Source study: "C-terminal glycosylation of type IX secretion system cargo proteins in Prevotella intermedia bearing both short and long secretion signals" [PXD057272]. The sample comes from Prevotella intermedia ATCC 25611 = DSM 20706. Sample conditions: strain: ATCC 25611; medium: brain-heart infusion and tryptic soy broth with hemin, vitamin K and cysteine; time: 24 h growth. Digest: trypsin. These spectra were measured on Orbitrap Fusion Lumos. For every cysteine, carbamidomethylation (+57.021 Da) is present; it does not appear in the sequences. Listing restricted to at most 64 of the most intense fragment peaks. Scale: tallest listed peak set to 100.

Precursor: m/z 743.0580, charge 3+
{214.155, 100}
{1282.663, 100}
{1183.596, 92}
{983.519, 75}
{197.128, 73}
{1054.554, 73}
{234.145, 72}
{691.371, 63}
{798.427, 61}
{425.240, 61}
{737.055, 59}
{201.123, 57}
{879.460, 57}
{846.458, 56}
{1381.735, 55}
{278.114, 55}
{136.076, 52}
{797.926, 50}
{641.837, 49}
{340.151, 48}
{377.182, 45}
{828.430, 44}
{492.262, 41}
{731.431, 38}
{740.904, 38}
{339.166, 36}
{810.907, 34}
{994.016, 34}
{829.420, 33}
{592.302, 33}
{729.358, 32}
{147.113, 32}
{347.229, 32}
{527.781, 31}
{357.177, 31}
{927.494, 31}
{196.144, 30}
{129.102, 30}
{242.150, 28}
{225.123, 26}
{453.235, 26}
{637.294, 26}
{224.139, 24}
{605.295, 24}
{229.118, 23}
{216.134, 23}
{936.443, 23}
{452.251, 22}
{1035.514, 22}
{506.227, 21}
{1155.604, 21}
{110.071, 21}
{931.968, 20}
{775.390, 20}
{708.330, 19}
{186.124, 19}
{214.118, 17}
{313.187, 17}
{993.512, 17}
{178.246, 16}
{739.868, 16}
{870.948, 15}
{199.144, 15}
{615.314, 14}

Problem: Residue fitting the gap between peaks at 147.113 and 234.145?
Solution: With a residue mass of 87.032, serine (S) matches the gap of 87.032.

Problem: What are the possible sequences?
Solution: QLDIYNVVVEAHDAALELSK (0.99)

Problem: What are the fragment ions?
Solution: 110.071 imm. H | 129.102 y1-H2O | 136.076 imm. Y | 147.113 y1 | 186.124 internal NV-CO | 199.144 internal VV | 201.123 internal LS | 214.118 internal NV | 214.155 a2 | 216.134 y2-H2O | 224.139 b2-H2O | 225.123 b2-NH3 | 229.118 internal LD | 234.145 y2 | 242.150 b2 | 278.114 internal YN | 313.187 internal NVV | 339.166 b3-H2O | 340.151 b3-NH3 | 347.229 y3 | 357.177 b3 | 377.182 internal YNV | 452.251 b4-H2O | 453.235 b4-NH3 | 492.262 y9++ | 506.227 internal DIYN | 527.781 y10++ | 592.302 y11++ | 615.314 b5-H2O | 641.837 y12++ | 729.358 b6-H2O | 731.431 y7 | 737.055 prec-H2O+++ | 739.868 b13-H2O++ | 740.904 y14++ | 775.390 b14-H2O++ | 797.926 y15++ | 798.427 y15++ isotope | 810.907 b15-H2O++ | 828.430 b7-H2O | 846.458 y8 | 870.948 y16-NH3++ | 879.460 y16++ | 927.494 b8-H2O | 931.968 b17-H2O++ | 983.519 y9 | 993.512 y18++ | 994.016 y18++ isotope | 1054.554 y10 | 1155.604 b10-H2O | 1183.596 y11 | 1282.663 y12

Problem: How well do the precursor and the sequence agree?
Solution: Calculation gives m/z 743.0583, hence an error of -0.5 ppm.

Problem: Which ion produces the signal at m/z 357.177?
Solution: m/z 357.177 is due to b3, that is, the first 3 residues (QLD), charge 1+.